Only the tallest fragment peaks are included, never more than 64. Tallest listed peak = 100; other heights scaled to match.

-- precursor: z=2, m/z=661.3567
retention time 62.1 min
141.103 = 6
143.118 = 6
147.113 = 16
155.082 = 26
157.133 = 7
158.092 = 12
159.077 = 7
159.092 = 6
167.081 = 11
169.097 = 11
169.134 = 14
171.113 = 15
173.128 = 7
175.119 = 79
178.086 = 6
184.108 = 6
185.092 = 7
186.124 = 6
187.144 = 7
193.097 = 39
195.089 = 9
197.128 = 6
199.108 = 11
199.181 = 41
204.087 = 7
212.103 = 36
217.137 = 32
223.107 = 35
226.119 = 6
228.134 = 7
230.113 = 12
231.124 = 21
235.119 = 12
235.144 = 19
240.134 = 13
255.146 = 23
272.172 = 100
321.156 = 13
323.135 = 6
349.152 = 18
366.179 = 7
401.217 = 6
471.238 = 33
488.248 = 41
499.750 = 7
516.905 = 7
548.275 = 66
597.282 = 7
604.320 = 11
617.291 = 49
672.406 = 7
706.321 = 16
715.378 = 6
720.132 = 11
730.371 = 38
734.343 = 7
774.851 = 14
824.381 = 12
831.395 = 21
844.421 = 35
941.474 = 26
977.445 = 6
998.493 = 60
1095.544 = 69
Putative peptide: LIPGPNLESEPR (99%)
Theoretical neutral mass: 1320.7038 Da | Precursor error: -3.7 ppm | Matched intensity: 60% | Protein match: Protein GOLM2 (GOLM2, F6W8V0) | Residues: 324-335 | Protein's organism: Equus caballus | Precursor neutral mass: 1320.699 Da | Order not fixed by the main ion series: none
Interpreted peaks:
141.103 = 6 ?
143.118 = 6 ?
147.113 = 16 ?
155.082 = 26 internal-PG
157.133 = 7 ?
158.092 = 12 y1-NH3+
159.077 = 7 ?
159.092 = 6 ?
167.081 = 11 ?
169.097 = 11 ?
169.134 = 14 ?
171.113 = 15 ?
173.128 = 7 ?
175.119 = 79 y1+
178.086 = 6 ?
184.108 = 6 internal-PN-CO
185.092 = 7 ?
186.124 = 6 ?
187.144 = 7 ?
193.097 = 39 ?
195.089 = 9 ?
197.128 = 6 ?
199.108 = 11 ?
199.181 = 41 a2+
204.087 = 7 ?
212.103 = 36 internal-PN
217.137 = 32 ?
223.107 = 35 ?
226.119 = 6 ?
228.134 = 7 internal-NL
230.113 = 12 ?
231.124 = 21 ?
235.119 = 12 ?
235.144 = 19 ?
240.134 = 13 ?
255.146 = 23 y2-NH3+
272.172 = 100 y2+
321.156 = 13 ?
323.135 = 6 ?
349.152 = 18 ?
366.179 = 7 internal-PGPN
401.217 = 6 y3+
471.238 = 33 y8++
488.248 = 41 y4+
499.750 = 7 y9++
516.905 = 7 ?
548.275 = 66 y10++
597.282 = 7 ?
604.320 = 11 ?
617.291 = 49 y5+
672.406 = 7 ?
706.321 = 16 ?
715.378 = 6 ?
720.132 = 11 ?
730.371 = 38 y6+
734.343 = 7 ?
774.851 = 14 ?
824.381 = 12 ?
831.395 = 21 ?
844.421 = 35 y7+
941.474 = 26 y8+
977.445 = 6 ?
998.493 = 60 y9+
1095.544 = 69 y10+

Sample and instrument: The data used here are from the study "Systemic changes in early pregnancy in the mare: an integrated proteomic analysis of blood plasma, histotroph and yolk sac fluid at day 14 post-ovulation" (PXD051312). Sample from Equus caballus. Digestion: trypsin. The technique used to fragment the peptides was HCD.